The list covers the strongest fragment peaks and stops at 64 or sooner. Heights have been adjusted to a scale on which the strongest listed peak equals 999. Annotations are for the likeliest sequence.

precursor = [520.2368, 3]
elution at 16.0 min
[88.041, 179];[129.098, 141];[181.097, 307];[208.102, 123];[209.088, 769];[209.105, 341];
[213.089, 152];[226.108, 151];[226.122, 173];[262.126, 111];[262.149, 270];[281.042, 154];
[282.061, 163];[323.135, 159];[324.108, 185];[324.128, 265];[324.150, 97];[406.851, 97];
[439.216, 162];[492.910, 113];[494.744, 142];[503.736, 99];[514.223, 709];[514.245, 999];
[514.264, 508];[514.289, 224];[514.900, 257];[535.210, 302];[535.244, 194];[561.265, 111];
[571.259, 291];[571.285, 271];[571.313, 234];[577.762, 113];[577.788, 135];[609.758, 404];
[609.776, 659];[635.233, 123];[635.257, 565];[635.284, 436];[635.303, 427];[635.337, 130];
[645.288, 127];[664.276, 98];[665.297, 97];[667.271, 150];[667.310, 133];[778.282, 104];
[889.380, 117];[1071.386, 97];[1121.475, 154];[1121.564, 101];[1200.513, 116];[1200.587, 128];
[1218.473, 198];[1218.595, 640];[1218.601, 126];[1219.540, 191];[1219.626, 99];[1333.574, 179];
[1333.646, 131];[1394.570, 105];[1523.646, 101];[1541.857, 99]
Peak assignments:
y2	262.149
y5	635.257
y7(2+)	439.216
y8(2+)	503.736
y9	1121.475
y9(2+)	561.265
y10(2+)	609.776
y10(3+)	406.851
y11	1333.574
y11(2+)	667.271
b2	226.122
y5-CH4SO	571.285
y8-H2O(2+)	494.744
y10-H2O	1200.513
y11-CH4SO(2+)	635.284
b2-NH3	209.088
b3-H2O	323.135
b3-NH3	324.128
b5-H2O	535.210
b6-H2O	664.276
b12-H2O	1394.570
prec-H2O(3+)	514.223
immonium D	88.041
Peptide call: QPDPDENKPM(+15.99)EDK - near certain
Molecular formula: C63H99N17O27S | Calculated monoisotopic mass: 1557.6617 Da | Error: +17.2 ppm | Bond coverage: 7 of 12 | Observed mass: 1557.689 Da

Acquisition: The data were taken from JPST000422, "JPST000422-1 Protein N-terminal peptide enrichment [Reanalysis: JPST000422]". The sample: run type: fraction series; organism: Homo sapiens; strain: HEK293T; material: cells; extract: TrypN digest, SCX salt gradient fractionation; fraction: SCX fraction 29. Digestion of the proteins employed trypsin. Source instrument: Orbitrap Fusion Lumos.